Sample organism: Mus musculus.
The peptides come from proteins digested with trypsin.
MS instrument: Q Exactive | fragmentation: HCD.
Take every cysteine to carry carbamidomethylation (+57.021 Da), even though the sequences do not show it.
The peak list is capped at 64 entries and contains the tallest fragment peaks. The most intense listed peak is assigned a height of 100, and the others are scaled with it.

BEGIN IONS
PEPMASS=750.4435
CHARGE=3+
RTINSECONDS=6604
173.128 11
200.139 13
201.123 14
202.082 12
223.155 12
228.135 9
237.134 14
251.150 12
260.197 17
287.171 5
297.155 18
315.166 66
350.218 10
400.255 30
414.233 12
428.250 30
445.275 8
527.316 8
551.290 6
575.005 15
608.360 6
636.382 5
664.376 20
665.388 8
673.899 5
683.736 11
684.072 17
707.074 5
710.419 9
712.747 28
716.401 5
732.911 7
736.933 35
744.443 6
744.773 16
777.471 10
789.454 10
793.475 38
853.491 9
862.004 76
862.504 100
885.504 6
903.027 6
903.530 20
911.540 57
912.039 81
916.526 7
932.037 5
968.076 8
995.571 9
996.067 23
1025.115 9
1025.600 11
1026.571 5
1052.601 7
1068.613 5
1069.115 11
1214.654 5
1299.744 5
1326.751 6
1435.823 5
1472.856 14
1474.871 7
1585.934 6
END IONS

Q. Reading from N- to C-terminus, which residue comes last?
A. K, that is, lysine.

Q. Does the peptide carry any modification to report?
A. Negative.

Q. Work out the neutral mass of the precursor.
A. The expression (m/z − 1.00728) × 3 evaluates to 2248.309 Da.

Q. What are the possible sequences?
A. ISNIVHISNLVRPFTLGQLK [99%]

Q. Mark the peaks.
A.
y2 260.197
y4 445.275
y8 903.530
y13 1472.856
y13 2+ 736.933
y14 1585.934
y14 2+ 793.475
y15 2+ 862.004
y16 2+ 911.540
y17 2+ 968.076
y18 3+ 683.736
y19 2+ 1068.613
y19 3+ 712.747
b2 201.123
b3 315.166
b4 428.250
b5 527.316
b6 664.376
b12 2+ 673.899
b16 2+ 903.027
b18 2+ 995.571
y7-NH3 789.454
y15-NH3 2+ 853.491
b3-H2O 297.155
b12-NH3 2+ 665.388
a2 173.128
a3 287.171
a4 400.255
a6 636.382
parent-H2O 3+ 744.443
parent-NH3 3+ 744.773
internal-NI-CO 200.139
internal-SN 202.082
internal-HI-CO 223.155
internal-NI 228.135
internal-VH 237.134
internal-HI 251.150
internal-IVH 350.218
internal-SNIV 414.233
y18 3+ M+1 684.072
y15 2+ M+1 862.504
y16 2+ M+1 912.039
y19 2+ M+1 1069.115